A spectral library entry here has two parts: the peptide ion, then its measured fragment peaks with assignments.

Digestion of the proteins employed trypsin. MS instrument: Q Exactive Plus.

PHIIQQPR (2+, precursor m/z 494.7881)
235.119 [100] [b2]
754.457 [71] [y6]
641.373 [54] [y5]
446.262 [54] [y7^2]
166.061 [28]
70.066 [20] [P immonium]
110.072 [15] [H immonium]
207.124 [14] [a2]
528.289 [12] [y4]
348.203 [10] [b3]
223.155 [10] [HI-CO internal]
251.150 [10] [HI internal]
451.251 [9]
272.171 [6] [y2]
891.515 [6] [y7]
450.743 [5]
86.097 [5] [L/I immonium]
255.144 [4] [y2-NH3]
120.081 [4]
400.230 [4] [y3]
157.097 [4]
175.118 [4] [y1]
485.742 [3]
162.103 [3]
479.254 [3]
185.092 [3]
639.332 [3]
129.102 [3]
329.193 [2]
72.081 [2]
485.254 [2]
786.398 [2]
656.357 [2]
217.108 [2] [b2-H2O]
138.066 [2]
461.289 [1] [b4]
Estimated probability: 99%